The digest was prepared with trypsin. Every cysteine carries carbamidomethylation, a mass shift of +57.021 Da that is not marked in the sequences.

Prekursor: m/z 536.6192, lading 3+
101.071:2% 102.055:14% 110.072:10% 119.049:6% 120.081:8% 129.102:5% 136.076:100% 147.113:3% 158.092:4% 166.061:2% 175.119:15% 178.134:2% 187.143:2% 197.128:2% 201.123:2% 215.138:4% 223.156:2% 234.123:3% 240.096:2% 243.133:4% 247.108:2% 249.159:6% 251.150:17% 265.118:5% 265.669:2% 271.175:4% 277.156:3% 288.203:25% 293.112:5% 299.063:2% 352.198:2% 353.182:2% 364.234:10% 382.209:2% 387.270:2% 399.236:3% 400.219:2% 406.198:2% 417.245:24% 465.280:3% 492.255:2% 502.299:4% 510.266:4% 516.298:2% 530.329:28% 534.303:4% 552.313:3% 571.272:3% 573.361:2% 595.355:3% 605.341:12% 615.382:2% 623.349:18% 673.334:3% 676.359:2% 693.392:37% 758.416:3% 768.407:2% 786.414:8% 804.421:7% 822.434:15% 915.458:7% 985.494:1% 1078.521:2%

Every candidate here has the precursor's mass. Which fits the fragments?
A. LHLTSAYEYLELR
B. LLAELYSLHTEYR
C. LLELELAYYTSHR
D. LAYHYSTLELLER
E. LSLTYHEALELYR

Answer: A

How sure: very strong
Peak annotations:
  175.119 y1
  288.203 y2
  417.245 y3
  530.329 y4
  265.669 y4^2+
  693.392 y5
  822.434 y6
  985.494 y7
  251.150 b2
  364.234 b3
  465.280 b4
  552.313 b5
  623.349 b6
  786.414 b7
  915.458 b8
  1078.521 b9
  158.092 y1-NH3
  271.175 y2-NH3
  399.236 y3-H2O
  400.219 y3-NH3
  804.421 y6-H2O
  534.303 b5-H2O
  605.341 b6-H2O
  768.407 b7-H2O
  223.156 a2
  595.355 a6
  758.416 a7
  187.143 LT-CO internal
  197.128 LT-H2O internal
  215.138 LT internal
  243.133 LE internal
  249.159 YL-CO internal
  265.118 YE-CO internal
  277.156 YL internal
  293.112 YE internal
  352.198 HLT internal
  406.198 EYL internal
  102.055 immonium E
  110.072 immonium H
  136.076 immonium Y